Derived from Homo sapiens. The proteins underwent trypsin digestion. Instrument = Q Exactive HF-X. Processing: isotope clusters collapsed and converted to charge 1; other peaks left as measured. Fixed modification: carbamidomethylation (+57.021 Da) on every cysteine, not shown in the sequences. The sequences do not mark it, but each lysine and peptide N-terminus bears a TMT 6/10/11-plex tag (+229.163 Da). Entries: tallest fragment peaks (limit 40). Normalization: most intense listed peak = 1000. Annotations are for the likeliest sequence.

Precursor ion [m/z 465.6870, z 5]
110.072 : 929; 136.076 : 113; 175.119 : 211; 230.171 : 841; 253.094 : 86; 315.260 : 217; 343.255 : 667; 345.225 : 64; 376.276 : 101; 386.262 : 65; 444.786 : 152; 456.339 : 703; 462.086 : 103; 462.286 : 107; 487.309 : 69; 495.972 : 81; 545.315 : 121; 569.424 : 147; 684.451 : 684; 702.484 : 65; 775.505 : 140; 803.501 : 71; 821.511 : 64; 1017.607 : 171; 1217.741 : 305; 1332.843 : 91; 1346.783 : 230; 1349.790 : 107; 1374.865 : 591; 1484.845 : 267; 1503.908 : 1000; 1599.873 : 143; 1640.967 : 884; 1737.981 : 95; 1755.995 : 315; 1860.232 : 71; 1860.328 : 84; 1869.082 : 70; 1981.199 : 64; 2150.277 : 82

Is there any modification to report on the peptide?
No modification to report.

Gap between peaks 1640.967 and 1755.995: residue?
For a gap of 115.028, the match is aspartate (D), with residue mass 115.027.

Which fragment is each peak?
175.119 y1 +R, 345.225 y3 +LG, 702.484 y4 +K, 444.786 y5^2 +W, 1017.607 y6 +E, 1374.865 y7 +K, 1503.908 y8 +E, 1640.967 y9 +H, 1755.995 y10 +D, 1869.082 y11 +L, 343.255 b1 +I, 456.339 b2 +L, 569.424 b3 +L, 684.451 b4 +D, 821.511 b5 +H, 1737.981 y10-H2O, 803.501 b5-H2O, 315.260 a1, 462.086 p-H2O^5, 462.286 p-NH3^5, 253.094 int(DH), 487.309 int(EK), 110.072 imm. H, 230.171 cleaved tag

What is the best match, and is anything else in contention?
ILLDHEKEWKLGR
Match confidence: 99%

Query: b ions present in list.
b1, b2, b3, b4 and b5.